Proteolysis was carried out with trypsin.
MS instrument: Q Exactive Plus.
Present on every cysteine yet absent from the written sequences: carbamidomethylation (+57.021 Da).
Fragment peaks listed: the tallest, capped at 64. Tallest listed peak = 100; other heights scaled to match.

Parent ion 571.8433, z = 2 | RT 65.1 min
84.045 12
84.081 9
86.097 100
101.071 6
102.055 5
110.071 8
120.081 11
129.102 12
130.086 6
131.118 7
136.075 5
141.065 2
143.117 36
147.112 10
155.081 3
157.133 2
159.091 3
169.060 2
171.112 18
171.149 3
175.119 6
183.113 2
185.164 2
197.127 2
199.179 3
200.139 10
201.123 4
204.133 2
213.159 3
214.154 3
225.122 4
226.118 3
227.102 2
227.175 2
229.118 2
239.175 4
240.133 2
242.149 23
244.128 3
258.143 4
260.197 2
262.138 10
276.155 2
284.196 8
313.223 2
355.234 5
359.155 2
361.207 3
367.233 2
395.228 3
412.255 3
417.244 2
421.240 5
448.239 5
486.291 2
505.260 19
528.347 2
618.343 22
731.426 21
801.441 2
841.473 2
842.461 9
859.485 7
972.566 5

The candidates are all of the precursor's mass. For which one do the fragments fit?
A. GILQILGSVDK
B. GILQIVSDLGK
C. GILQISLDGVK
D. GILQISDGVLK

A, which is GILQILGSVDK.

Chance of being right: 99%
Assignments: Q-NH3 immonium 84.045; K-NH3 immonium 84.081; L/I immonium 86.097; Q immonium 101.071; y1-H2O 129.102; y1-NH3 130.086; a2 143.117; y1 147.112; b2 171.112; int IL-CO 199.179; int LQ-CO 214.154; int IL 227.175; int LGS-H2O 240.133; int LQ 242.149; y2-H2O 244.128; int LGS 258.143; y2 262.138; b3 284.196; int ILQ 355.234; int GSVD 359.155; y3 361.207; b4-NH3 395.228; b4 412.255; y8-H2O(2+) 421.240; y4 448.239; y5 505.260; y6 618.343; y7 731.426; y8-H2O 841.473; y8-NH3 842.461; y8 859.485; y9 972.566